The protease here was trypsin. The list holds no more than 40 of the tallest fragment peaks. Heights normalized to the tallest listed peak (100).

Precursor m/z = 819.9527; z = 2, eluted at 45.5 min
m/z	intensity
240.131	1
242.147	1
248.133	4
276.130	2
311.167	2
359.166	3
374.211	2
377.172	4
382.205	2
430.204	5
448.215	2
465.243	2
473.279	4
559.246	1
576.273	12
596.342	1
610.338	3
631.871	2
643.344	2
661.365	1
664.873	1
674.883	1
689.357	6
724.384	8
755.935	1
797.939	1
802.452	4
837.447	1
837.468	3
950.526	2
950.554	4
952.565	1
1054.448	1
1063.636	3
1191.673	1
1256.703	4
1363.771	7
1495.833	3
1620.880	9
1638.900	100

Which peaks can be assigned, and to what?
248.133 = a2, 276.130 = b2, 359.166 = b3-H2O, 374.211 = y3, 377.172 = b3, 430.204 = b4-H2O, 448.215 = b4, 473.279 = y4, 559.246 = b5-NH3, 576.273 = b5, 596.342 = y10^2, 610.338 = y5, 631.871 = y11^2, 661.365 = a6, 689.357 = b6, 724.384 = y6, 755.935 = y13^2, 802.452 = b7, 837.468 = y7, 950.554 = y8, 1063.636 = y9, 1191.673 = y10, 1363.771 = y12, 1638.900 = parent

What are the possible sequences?
[Carbamidomethyl]-AFTAQIIINHVQAR
Chance of being right: 90%
Also possible: none found

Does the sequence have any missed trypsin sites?
No.

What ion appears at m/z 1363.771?
m/z 1363.771 is y12: the last 12 residues (TAQIIINHVQAR), charge 1+.

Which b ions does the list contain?
b2, b3, b4, b5, b6 and b7.